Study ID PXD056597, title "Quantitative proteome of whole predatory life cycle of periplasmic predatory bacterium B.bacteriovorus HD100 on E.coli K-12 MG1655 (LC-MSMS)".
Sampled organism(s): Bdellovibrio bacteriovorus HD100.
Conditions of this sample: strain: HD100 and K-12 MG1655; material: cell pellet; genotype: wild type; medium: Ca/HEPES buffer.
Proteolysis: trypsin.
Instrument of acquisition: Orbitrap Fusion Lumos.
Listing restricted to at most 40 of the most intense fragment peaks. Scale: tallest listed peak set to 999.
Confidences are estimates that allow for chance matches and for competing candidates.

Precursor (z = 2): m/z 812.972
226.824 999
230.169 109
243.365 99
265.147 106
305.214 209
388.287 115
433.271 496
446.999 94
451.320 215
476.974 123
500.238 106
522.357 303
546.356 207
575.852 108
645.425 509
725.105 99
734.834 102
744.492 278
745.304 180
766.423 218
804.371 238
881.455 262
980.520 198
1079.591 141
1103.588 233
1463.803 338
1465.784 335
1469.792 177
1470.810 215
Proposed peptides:
1. [TMTpro]-QIVVDEDAK[TMTpro] (0.99)
Formula: C59[13C]14H123N13[15N]4O23; Monoisotopic mass: 1623.9329 Da; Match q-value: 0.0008; Taxon: Bdellovibrio bacteriovorus; Precursor neutral mass: 1623.929 Da; Order not fixed by the main ion series: E6-D7
Fragment ions: 451.320 y1 | 522.357 y2 | 766.423 y4 | 881.455 y5 | 980.520 y6 | 1079.591 y7 | 433.271 b1 | 546.356 b2 | 645.425 b3 | 744.492 b4 | 1103.588 b7 | 305.214 tag ion